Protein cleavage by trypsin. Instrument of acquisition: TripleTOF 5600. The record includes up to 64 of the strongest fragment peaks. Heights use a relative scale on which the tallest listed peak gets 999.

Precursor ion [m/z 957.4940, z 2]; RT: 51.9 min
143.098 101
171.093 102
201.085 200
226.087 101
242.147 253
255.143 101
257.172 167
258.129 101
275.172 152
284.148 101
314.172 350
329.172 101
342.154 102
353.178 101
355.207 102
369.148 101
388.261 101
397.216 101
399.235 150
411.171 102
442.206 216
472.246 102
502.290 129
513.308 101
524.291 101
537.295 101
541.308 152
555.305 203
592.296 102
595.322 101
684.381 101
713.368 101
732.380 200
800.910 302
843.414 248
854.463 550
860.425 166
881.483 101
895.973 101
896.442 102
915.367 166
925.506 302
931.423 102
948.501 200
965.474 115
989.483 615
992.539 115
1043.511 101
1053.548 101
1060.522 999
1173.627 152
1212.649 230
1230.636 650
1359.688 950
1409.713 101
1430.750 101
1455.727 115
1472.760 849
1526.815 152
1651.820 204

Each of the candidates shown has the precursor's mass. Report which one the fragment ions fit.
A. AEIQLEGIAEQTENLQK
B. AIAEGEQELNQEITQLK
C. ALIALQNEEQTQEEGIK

(A)
Matching the b and y ions to the spectrum gives 16 for A, 2 for B and 0 for C.

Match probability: 99%
Assigned peaks: 275.172 = y2; 388.261 = y3; 502.290 = y4; 732.380 = y6; 989.483 = y8; 1060.522 = y9; 1173.627 = y10; 1230.636 = y11; 1359.688 = y12; 1472.760 = y13; 800.910 = y14^2+; 201.085 = b2; 314.172 = b3; 555.305 = b5; 854.463 = b8; 925.506 = b9; 843.414 = y7-NH3; 1043.511 = y9-NH3; 1455.727 = y13-NH3; 537.295 = b5-H2O; 948.501 = prec-H2O^2+